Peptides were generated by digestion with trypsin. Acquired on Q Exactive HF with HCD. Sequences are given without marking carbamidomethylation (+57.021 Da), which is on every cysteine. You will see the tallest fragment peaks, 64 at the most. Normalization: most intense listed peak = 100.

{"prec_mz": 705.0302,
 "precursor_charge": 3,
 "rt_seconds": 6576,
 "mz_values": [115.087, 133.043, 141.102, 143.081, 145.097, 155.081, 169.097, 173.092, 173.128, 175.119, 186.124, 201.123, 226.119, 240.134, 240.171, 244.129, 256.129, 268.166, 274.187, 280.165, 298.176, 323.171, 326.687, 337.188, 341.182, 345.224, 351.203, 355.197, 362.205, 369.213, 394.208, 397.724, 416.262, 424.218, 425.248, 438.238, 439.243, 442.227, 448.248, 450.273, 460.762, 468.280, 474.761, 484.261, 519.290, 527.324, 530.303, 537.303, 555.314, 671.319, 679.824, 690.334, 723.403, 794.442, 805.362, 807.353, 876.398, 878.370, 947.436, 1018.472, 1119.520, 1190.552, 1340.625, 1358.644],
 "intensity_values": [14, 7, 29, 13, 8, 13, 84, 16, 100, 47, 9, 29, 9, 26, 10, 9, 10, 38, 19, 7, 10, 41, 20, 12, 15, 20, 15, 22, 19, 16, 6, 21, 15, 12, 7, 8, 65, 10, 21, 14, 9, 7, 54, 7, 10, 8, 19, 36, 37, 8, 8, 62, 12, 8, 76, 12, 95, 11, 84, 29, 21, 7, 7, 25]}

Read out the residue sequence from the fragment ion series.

The precursor ion (m/z 705.0302, charge 3+) has a neutral mass of 2112.069 Da.

Starting from water plus a proton (19.018), the y series reads from the C-terminus:
y1 175.119: +156.101 = R
y2 274.187: +99.068 = V
y3 345.224: +71.037 = A
y4 416.262: +71.038 = A
y5 530.303: +114.041 = N
y6 690.334: +160.031 = C(+57.02)
y7 805.362: +115.028 = D
y8 876.398: +71.036 = A
y9 947.436: +71.038 = A
y10 1018.472: +71.036 = A
y11 1119.520: +101.048 = T
y12 1190.552: +71.032 = A
y14 1358.644: +168.092 = a gap consistent with A + P
From: last y ion; to: whole peptide (MH+); difference: 754.43 = a gap, left open

b ladder, starting at 1.007 for a proton, read from the N-terminus:
b2 201.123: +200.116 = a gap consistent with L/I + S, or T + V
b3 298.176: +97.053 = P
b4 369.213: +71.037 = A
b5 468.280: +99.067 = V
b6 555.314: +87.034 = S

Across the two ladders, b 555.314 to the complement of y 1358.644: 200.13 = a gap consistent with L/I + S, or T + V

Putting the steps together: [200.116]PAVS[200.13][168.092]ATAAADCNAAVR. This is not a full sequence.

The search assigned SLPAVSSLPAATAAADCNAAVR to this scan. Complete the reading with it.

Gap 200.116 -> SL (200.116)
Gap 200.13 -> SL (200.116)
Gap 168.092 -> PA (168.090)
Calculated mass 2112.063 Da; observed 2112.069 Da.

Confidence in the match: 0.99
Peak identities: 115.087: internal-AA-CO | 133.043: immonium C(cam) | 141.102: internal-PA-CO | 143.081: internal-AA | 145.097: internal-AT-CO | 155.081: internal-AT-H2O | 169.097: internal-PA | 173.092: internal-AT | 173.128: a2 | 175.119: y1 | 201.123: b2 | 226.119: internal-AAT-H2O | 240.134: internal-PAA | 244.129: internal-AAT | 268.166: internal-PAV | 274.187: y2 | 280.165: b3-H2O | 298.176: b3 | 341.182: internal-PAAT | 345.224: y3 | 351.203: b4-H2O | 355.197: internal-PAVS | 369.213: b4 | 416.262: y4 | 442.227: internal-PAVSS | 450.273: b5-H2O | 468.280: b5 | 530.303: y5 | 537.303: b6-H2O | 555.314: b6 | 671.319: y14-NH3(2+) | 679.824: y14(2+) | 690.334: y6 | 805.362: y7 | 876.398: y8 | 947.436: y9 | 1018.472: y10 | 1119.520: y11 | 1190.552: y12 | 1340.625: y14-H2O | 1358.644: y14